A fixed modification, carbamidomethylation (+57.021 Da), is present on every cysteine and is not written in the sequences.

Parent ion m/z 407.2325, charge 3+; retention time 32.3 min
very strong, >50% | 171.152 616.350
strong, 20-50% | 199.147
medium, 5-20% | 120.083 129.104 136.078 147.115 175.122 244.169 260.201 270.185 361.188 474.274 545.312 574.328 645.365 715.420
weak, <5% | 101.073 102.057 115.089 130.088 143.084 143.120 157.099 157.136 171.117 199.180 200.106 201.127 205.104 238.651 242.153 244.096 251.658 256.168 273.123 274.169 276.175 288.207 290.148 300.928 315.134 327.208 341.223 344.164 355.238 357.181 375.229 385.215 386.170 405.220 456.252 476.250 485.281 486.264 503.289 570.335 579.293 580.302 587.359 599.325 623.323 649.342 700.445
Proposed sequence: FKEVAAAQDIK [0.90]
Modified residues: none | Formula: C55H90N14O17 | Theoretical neutral mass: 1218.6608 Da | Explained intensity: 15% | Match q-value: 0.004
Peaks accounted for: [(101.07, "Imm-Q"), (102.06, "Imm-E"), (120.08, "Imm-F"), (129.10, "y1-H2O"), (130.09, "y1-NH3"), (147.12, "y1"), (260.20, "y2"), (276.18, "b2"), (375.23, "y3"), (405.22, "b3"), (485.28, "y4-H2O"), (486.26, "y4-NH3"), (503.29, "y4"), (574.33, "y5"), (645.37, "y6")]

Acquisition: Sample details: material: bacterial cells; medium: meat simulation medium; time: exponential growth phase. The proteins underwent trypsin digestion. Tandem mass spectra were obtained on Q Exactive HF-X by means of HCD fragmentation.